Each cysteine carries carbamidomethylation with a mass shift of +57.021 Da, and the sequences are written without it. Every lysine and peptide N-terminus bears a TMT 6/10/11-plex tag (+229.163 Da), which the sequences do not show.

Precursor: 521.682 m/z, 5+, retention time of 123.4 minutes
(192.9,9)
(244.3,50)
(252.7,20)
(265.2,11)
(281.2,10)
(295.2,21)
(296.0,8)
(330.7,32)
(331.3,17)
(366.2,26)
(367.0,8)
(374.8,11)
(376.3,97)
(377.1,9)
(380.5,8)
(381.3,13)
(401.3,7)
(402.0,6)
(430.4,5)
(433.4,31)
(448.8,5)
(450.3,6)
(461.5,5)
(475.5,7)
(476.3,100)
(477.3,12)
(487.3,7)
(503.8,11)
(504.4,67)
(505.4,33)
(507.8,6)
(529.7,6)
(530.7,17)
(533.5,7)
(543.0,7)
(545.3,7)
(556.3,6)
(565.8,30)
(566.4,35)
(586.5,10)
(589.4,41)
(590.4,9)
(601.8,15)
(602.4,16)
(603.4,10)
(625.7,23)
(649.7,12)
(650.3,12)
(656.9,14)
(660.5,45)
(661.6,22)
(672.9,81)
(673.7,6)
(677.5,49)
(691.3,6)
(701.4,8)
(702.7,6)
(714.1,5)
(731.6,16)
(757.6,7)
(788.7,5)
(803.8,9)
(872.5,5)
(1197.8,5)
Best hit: M(+15.99)VLAAAGGVEHQQLLDLAQK, carrying a calcium ion in place of two protons (+37.947 Da) at an undetermined site - probable, 90%
Measured neutral mass: 2603.374 Da
Annotated peaks: 252.7 y2^2; 295.2 b3^2; 330.7 b4^2; 366.2 b5^2; 376.3 y1; 377.1 y1 isotope; 476.3 b2; 477.3 b2 isotope; 487.3 y2-17; 504.4 y2; 530.7 y11^3; 589.4 b3; 590.4 b3 isotope; 601.8 y14^3; 625.7 y15^3; 660.5 b4 or b11^2; 672.9 y17^3; 731.6 b5

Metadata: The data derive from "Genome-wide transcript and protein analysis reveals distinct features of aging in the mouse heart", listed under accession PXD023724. Sample species: Mus musculus. Sample conditions: strain: Diversity Outbred; material: heart; mixed in run: 10 mice of ages 6, 12 and 18 months, both sexes. Cleavage enzyme: trypsin. Run on Orbitrap Fusion, fragmented with CID. Fragment tolerance: 0.5 m/z.